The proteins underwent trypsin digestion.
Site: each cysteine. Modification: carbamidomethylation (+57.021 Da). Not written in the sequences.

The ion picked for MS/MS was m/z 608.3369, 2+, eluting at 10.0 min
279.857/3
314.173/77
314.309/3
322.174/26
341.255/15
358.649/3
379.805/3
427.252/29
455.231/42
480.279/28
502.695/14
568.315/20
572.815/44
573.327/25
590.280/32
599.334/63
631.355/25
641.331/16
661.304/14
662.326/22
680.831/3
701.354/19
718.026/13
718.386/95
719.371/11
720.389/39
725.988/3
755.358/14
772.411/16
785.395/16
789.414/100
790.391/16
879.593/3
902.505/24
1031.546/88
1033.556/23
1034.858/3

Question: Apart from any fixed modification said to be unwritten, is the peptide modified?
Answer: No, none.

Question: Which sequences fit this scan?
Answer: ALELASAEQRK (prob. 0.99)

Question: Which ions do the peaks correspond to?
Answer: 631.355 (y5), 718.386 (y6 +S), 789.414 (y7 +A), 902.505 (y8 +L), 1031.546 (y9 +E), 572.815 (y10^2+ +L), 314.173 (b3 +ALE), 427.252 (b4 +L), 785.395 (b8), 701.354 (y6-NH3), 480.279 (b5-H2O), 599.334 (parent-H2O^2+)

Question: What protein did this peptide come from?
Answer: Farnesyl pyrophosphate synthase (ERG20, P08524), residues 271 to 281.

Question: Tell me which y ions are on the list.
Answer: y5, y6, y7, y8, y9 and y10.

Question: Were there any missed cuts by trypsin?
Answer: Uncut after R10; total 1.